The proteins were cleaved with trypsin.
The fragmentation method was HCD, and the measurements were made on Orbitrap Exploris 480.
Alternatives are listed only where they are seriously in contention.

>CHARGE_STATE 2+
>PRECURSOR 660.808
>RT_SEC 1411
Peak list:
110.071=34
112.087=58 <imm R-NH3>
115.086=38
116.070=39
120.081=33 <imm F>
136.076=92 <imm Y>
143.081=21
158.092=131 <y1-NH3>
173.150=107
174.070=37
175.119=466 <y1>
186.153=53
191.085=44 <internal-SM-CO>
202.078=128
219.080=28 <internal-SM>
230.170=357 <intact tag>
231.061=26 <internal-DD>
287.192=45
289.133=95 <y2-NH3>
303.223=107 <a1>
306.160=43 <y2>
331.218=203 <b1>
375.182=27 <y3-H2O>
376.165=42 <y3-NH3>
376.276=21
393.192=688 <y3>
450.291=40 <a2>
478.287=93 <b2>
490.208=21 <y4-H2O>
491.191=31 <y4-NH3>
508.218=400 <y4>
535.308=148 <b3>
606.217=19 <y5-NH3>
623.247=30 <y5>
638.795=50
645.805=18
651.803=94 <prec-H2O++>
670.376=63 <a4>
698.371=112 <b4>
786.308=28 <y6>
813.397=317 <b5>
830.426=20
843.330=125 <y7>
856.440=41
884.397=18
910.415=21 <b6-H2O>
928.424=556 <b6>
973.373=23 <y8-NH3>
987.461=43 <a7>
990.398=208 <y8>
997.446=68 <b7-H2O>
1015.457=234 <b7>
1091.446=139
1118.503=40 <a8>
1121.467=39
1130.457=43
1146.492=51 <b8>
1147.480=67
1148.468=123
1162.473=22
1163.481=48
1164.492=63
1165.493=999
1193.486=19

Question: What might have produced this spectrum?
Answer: [TMT6plex]-TFGYDDSMR, probability 99%

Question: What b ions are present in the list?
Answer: b1, b2, b3, b4, b5, b6, b7 and b8.